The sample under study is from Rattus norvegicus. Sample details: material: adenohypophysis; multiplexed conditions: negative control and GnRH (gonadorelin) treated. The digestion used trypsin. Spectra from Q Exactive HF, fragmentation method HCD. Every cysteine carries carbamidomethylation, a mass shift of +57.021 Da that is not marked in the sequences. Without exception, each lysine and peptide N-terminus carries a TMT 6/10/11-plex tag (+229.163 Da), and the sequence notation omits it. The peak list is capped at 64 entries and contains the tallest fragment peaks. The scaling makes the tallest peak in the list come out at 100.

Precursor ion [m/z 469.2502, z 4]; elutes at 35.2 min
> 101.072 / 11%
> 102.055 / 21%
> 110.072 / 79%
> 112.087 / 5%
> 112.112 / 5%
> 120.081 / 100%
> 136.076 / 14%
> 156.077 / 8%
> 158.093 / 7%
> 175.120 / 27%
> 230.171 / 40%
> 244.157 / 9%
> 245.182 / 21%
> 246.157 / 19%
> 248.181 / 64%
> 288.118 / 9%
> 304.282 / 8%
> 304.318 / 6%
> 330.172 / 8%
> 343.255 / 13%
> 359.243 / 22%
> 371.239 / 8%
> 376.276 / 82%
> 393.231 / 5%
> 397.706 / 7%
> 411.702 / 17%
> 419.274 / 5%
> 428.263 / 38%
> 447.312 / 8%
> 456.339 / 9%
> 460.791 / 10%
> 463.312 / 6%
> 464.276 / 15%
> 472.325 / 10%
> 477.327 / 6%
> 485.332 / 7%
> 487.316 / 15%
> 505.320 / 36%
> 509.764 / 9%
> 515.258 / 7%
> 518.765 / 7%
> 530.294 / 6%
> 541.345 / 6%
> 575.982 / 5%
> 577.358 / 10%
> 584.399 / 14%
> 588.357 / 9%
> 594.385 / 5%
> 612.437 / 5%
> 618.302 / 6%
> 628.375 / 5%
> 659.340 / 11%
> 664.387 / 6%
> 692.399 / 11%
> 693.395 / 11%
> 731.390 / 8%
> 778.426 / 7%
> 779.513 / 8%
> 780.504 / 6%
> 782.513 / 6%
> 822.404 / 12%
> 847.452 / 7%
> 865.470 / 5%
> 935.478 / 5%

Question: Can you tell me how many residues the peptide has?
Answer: The peptide is 11 residues long.

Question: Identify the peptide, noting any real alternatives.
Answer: YHEYITEGFEK
Confidence: almost certain, 99%
Other contenders: n/a

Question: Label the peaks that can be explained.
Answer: F immonium (120.081) | y1 (376.276) | H immonium (110.072) | intact tag (230.171) | y2 (505.320) | y1-17 (359.243) | E immonium (102.055) | b4^2 (411.702) | y2-18 (487.316) | Y immonium (136.076) | b4 (822.404) | b3 (659.340) | b6-18^2 (509.764) | y2-18^2 (244.157) | internal-TEG (288.118) | b3^2 (330.172) | b6^2 (518.765) | b2 (530.294) | b1 (393.231) | b5 (935.478)
Likely interfering peptide: YALSNSIGPVR, 3+, precursor 469.27. Ions: y1 (175.120) | y3 (371.239) | y4 (428.263) | y5 (541.345) | b3 (577.358) | y6 (628.375) | b4 (664.387) | b5 (778.426)